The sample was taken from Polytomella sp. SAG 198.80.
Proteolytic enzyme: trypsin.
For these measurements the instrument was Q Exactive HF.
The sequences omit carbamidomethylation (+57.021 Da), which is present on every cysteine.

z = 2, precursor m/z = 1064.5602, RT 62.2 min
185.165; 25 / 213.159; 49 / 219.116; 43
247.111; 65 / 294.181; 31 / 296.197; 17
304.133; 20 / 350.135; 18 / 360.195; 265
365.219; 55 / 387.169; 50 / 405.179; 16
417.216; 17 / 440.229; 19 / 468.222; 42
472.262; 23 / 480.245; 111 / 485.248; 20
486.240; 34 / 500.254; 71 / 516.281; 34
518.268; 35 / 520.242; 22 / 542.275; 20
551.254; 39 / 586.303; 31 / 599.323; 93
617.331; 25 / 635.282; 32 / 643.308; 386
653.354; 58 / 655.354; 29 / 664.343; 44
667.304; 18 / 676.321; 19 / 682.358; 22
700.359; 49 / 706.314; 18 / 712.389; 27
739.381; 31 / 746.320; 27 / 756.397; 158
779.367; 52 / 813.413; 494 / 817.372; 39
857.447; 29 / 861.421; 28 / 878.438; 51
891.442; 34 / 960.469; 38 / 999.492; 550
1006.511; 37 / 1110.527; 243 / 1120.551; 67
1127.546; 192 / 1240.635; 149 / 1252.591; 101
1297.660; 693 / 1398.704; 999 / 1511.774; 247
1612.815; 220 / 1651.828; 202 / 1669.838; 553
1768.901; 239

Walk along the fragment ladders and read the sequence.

Precursor record: m/z 1064.5602 | charge 2+ | neutral mass 2127.106 Da.

Starting from water plus a proton (19.018), the y series reads from the C-terminus:
y2 294.181: +275.163 = a mass that would fit F + K
y3 365.219: +71.038 = A
y4 480.245: +115.026 = D
y5 643.308: +163.063 = Y
y6 756.397: +113.089 = L/I
y7 813.413: +57.016 = G
y8 999.492: +186.079 = W
y9 1127.546: +128.054 = Q
y10 1240.635: +113.089 = L/I
y11 1297.660: +57.025 = G
y12 1398.704: +101.044 = T
y13 1511.774: +113.070 = L/I
y14 1612.815: +101.041 = T
y15 1669.838: +57.023 = G
What is left from the last y ion to MH+: 458.28 = a gap of unknown composition

Reading from the N-terminal end, the b series starts at a proton (1.007):
b2 213.159: +212.152 = a mass that would fit L/I + V
b3 360.195: +147.036 = M(+15.99)
b? 516.281: +156.086 = a mass that would fit R, or G + V
b? 617.331: +101.050 = T

Across the two ladders, b 360.195 to the complement of y 1669.838: 99.09 = V

What the steps support is (212.152 Da)M(+15.99)VGTLTGLQWGLYDA(275.163 Da); they leave the rest open. Leu and Ile weigh the same, so both are written L.

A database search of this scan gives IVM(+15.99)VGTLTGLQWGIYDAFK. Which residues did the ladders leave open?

IV weighs 212.152, for the gap of 212.152.
FK weighs 275.163, for the gap of 275.163.
The whole peptide comes to 2127.107 Da, against 2127.106 measured.

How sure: 99%
Peaks accounted for:
ion	m/z
a2	185.17
b2	213.16
internal-VM(+15.99)-CO	219.12
internal-VM(+15.99)	247.11
y2	294.18
b3-CH4SO	296.20
internal-M(+15.99)VG	304.13
internal-YDA	350.14
b3	360.20
y3	365.22
internal-M(+15.99)VGT	405.18
y4	480.25
internal-GLQW	485.25
b5	516.28
b6-H2O	599.32
b6	617.33
y5	643.31
y6	756.40
y7	813.41
y8	999.49
y9-NH3	1110.53
y9	1127.55
y10	1240.64
y11	1297.66
y12	1398.70
y13	1511.77
y14	1612.82
y15-H2O	1651.83
y15	1669.84